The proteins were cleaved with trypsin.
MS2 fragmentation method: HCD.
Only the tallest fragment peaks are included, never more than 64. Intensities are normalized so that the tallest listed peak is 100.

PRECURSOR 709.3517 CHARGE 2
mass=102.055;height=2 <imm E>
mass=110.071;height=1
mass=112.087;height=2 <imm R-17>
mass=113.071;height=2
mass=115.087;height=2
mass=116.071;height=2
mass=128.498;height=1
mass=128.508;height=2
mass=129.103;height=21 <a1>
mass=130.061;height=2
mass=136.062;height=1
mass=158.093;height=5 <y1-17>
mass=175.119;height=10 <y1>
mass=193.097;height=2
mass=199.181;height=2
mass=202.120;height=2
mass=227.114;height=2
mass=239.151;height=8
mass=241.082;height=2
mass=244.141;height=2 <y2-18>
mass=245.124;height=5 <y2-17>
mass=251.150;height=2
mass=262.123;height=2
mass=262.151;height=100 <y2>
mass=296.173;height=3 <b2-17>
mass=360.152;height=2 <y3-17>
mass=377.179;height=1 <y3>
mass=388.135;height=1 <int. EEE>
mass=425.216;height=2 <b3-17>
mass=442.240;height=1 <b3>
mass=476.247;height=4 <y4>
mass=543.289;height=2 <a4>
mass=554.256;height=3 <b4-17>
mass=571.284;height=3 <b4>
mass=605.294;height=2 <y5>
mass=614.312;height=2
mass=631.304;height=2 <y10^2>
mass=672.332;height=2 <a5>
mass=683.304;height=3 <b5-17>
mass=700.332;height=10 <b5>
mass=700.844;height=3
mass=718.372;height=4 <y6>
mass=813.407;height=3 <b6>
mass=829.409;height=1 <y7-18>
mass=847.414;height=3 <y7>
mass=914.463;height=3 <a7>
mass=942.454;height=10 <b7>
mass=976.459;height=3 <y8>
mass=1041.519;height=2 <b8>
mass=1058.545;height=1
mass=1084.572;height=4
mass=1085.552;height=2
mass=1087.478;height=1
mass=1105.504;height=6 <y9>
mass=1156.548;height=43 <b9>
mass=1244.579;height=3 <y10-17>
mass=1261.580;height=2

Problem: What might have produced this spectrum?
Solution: [Carbamidomethyl]-VREEEIEVDSR (confidence 90%)

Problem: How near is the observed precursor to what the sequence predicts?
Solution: Using the theoretical m/z of 709.3495, one obtains an error of +3.1 ppm.